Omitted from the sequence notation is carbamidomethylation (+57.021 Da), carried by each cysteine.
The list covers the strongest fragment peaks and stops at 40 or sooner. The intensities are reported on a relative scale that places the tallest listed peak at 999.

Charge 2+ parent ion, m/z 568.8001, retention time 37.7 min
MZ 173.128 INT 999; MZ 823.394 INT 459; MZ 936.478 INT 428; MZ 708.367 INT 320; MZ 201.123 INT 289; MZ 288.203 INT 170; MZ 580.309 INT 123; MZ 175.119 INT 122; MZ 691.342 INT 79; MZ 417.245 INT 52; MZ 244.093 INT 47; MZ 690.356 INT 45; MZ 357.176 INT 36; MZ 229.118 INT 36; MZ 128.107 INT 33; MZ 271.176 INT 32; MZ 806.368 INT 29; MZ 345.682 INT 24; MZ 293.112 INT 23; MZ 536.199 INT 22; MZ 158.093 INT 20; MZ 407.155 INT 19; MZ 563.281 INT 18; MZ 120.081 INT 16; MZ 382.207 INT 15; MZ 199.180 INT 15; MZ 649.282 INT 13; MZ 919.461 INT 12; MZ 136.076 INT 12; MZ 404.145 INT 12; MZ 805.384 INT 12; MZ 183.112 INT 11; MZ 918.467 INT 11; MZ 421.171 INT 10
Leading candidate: SIIDQYELR [almost certain, 99%]
Elemental formula: C50H81N13O17
Calculated mass: 1135.5873 Da
Error: -1.5 ppm
Cleavages seen: 7 of 8
Precursor neutral mass: 1135.586 Da
Residues the ladder does not order: S1-I2
Matched peaks:
- a2, 173.128
- y6, 823.394
- y7, 936.478
- y5, 708.367
- b2, 201.123
- y2, 288.203
- y4, 580.309
- y1, 175.119
- y5-NH3, 691.342
- y3, 417.245
- int(DQ), 244.093
- y5-H2O, 690.356
- int(IDQ), 357.176
- int(ID), 229.118
- y2-NH3, 271.176
- y6-NH3, 806.368
- y5-H2O 2+, 345.682
- int(YE), 293.112
- int(DQYE), 536.199
- y1-NH3, 158.093
- int(DQY), 407.155
- y4-NH3, 563.281
- imm. Y, 136.076
- y6-H2O, 805.384
- b2-H2O, 183.112
- y7-H2O, 918.467
- int(QYE), 421.171

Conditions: The sample: run type: standard. Note that fragmentation was by HCD. Source: synthetic peptides.